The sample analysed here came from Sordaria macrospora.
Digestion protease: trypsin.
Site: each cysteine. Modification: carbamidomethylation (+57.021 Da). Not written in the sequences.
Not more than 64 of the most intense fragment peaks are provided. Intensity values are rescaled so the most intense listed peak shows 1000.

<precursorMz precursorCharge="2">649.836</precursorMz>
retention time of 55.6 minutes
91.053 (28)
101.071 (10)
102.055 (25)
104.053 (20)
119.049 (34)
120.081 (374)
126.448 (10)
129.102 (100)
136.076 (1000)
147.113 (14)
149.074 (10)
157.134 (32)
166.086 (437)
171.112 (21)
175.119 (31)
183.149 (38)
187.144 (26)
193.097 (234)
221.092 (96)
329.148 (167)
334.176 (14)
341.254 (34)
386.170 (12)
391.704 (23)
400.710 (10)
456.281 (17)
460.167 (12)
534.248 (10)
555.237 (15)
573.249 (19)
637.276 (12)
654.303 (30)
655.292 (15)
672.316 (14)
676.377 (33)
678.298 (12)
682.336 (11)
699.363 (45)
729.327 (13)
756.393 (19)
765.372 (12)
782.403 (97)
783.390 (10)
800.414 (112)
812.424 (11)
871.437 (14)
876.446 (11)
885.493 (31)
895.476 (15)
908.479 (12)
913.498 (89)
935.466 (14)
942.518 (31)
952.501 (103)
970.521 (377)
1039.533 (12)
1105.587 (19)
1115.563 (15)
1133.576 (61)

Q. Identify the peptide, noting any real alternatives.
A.
- KIVDNETLGYF - almost certain

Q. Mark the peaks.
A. 102.055: imm E; 120.081: imm F; 136.076: imm Y; 166.086: y1; 171.112: internal-LG; 193.097: internal-GY-CO; 221.092: internal-GY; 329.148: y2; 334.176: internal-LGY; 341.254: b3; 386.170: y3; 391.704: b7-H2O^2; 400.710: b7^2; 456.281: b4; 460.167: internal-DNET; 682.336: b6-NH3; 699.363: b6; 782.403: b7-H2O; 783.390: b7-NH3; 800.414: b7; 913.498: b8; 942.518: a9; 952.501: b9-H2O; 970.521: b9; 1105.587: a10; 1115.563: b10-H2O; 1133.576: b10